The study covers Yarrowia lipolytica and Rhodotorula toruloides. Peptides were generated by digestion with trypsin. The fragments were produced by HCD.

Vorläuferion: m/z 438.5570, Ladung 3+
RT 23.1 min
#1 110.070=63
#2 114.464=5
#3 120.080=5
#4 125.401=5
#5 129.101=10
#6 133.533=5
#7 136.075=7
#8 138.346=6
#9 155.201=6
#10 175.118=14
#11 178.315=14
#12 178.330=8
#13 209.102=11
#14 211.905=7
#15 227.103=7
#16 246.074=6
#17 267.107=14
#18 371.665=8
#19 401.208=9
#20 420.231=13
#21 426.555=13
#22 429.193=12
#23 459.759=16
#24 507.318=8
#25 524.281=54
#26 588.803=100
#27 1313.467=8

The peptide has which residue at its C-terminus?
Arginine (R).

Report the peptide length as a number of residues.
A total of 10 residues.

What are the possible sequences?
HEEVYRVPER - 99%

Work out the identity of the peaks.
[(110.070, "imm. H"), (136.075, "imm. Y"), (175.118, "y(1)"), (227.103, "int(PE)"), (267.107, "b(2)"), (401.208, "y(3)"), (459.759, "y(7)^2"), (524.281, "y(8)^2"), (588.803, "y(9)^2")]

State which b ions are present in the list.
b2.

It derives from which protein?
BY PROTMAP: gi|342320542|gb|EGU12482.1| Parotid hormone [Rhodotorula glutinis ATCC 204091] (FGENESH: predicted gene_7.101, A0A0K3CH55, Rhodotorula toruloides), residues 969 to 978.